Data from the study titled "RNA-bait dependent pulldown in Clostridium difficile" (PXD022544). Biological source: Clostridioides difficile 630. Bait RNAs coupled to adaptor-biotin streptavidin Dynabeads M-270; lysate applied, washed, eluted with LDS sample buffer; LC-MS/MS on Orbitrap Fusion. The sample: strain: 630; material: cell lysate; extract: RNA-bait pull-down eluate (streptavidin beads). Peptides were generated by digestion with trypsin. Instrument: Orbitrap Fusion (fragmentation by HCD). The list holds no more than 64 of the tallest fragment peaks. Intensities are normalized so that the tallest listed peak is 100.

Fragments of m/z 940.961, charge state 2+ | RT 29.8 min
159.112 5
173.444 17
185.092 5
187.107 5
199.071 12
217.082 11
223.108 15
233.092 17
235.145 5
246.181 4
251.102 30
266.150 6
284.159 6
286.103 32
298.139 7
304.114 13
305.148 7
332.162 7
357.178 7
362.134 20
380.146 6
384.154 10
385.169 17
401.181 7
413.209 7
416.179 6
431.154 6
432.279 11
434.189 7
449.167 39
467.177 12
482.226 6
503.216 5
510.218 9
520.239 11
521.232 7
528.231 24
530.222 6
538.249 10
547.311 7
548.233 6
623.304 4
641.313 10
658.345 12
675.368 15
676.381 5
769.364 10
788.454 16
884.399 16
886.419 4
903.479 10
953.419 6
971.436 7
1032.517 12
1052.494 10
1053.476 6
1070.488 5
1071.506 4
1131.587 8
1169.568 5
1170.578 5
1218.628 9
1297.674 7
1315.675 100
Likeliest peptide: YSESVPSVEDIQDSVVK (prob. 0.99)
PTMs: none; Monoisotopic mass: 1879.9051 Da; Explained intensity: 67%; Bonds covered: 13 of 16; Order not fixed by the main ion series: Y1-S2, S14-V15, V16-K17
Marked peaks:
159.112 5 internal SV-CO
173.444 17 n/a
185.092 5 internal PS
187.107 5 internal SV
199.071 12 internal SE-H2O
217.082 11 internal SE
223.108 15 a2
233.092 17 b2-H2O
235.145 5 n/a
246.181 4 y2
251.102 30 b2
266.150 6 internal SVP-H2O
284.159 6 internal SVP
286.103 32 internal SES-H2O
298.139 7 n/a
304.114 13 internal SES
305.148 7 n/a
332.162 7 n/a
357.178 7 internal DIQ
362.134 20 b3-H2O
380.146 6 b3
384.154 10 n/a
385.169 17 n/a
401.181 7 n/a
413.209 7 n/a
416.179 6 n/a
431.154 6 n/a
432.279 11 y4
434.189 7 n/a
449.167 39 b4-H2O
467.177 12 b4
482.226 6 n/a
503.216 5 n/a
510.218 9 n/a
520.239 11 n/a
521.232 7 n/a
528.231 24 internal PSVED
530.222 6 n/a
538.249 10 n/a
547.311 7 y5
548.233 6 b5-H2O
623.304 4 n/a
641.313 10 internal PSVEDI
658.345 12 y12++
675.368 15 y6
676.381 5 n/a
769.364 10 n/a
788.454 16 y7
884.399 16 n/a
886.419 4 n/a
903.479 10 y8
953.419 6 n/a
971.436 7 n/a
1032.517 12 y9
1052.494 10 n/a
1053.476 6 n/a
1070.488 5 n/a
1071.506 4 n/a
1131.587 8 y10
1169.568 5 n/a
1170.578 5 n/a
1218.628 9 y11
1297.674 7 y12-H2O
1315.675 100 y12